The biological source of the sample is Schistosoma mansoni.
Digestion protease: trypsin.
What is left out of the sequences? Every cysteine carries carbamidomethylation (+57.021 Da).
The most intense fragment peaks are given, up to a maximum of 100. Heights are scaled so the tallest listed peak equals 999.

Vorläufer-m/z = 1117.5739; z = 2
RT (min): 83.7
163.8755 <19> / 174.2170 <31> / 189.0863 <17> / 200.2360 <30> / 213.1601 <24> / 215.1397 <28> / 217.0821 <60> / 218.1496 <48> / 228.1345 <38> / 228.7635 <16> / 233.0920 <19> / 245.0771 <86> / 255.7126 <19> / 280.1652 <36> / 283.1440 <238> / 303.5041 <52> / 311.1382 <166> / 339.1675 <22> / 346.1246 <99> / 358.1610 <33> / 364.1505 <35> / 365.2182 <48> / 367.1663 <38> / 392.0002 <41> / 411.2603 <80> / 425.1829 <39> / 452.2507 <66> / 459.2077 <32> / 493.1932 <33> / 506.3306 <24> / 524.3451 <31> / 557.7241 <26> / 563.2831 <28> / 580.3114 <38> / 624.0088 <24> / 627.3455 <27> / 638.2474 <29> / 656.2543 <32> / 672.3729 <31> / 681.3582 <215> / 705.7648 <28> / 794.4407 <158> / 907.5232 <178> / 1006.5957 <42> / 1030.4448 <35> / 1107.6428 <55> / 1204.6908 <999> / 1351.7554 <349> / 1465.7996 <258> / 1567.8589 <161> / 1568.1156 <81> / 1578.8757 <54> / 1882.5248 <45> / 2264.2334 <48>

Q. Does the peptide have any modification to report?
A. The answer is no.

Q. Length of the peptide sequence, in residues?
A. It contains 19 residues.

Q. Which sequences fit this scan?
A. YFTDELNFPTVLLTQSFAK [firm, 99%]

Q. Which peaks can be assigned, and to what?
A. y11 = 1204.6908; y12 = 1351.7554; y13 = 1465.7996; a2 = 283.1440; y6 = 681.3582; y8 = 907.5232; b2 = 311.1382; y7 = 794.4407; internal TDE = 346.1246; internal DE = 245.0771; internal PTVL = 411.2603; y4 = 452.2507; internal TD = 217.0821; y10 = 1107.6428; y14 = 1578.8757; y3 = 365.2182; y2 = 218.1496; y9 = 1006.5957; y5 = 580.3114; internal LN = 228.1345; internal FTD = 364.1505; b8 = 1030.4448; internal FTDE = 493.1932; internal DEL = 358.1610; b5 = 656.2543; internal TDEL = 459.2077; internal PTVLL = 524.3451; b5-18 = 638.2474; y5-17 = 563.2831; internal LT = 215.1397; internal VL = 213.1601; internal TD-28 = 189.0863

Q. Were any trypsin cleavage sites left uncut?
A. No missed cleavages.

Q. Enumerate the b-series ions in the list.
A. b2, b5 and b8.

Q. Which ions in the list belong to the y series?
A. y2, y3, y4, y5, y6, y7, y8, y9, y10, y11, y12, y13 and y14.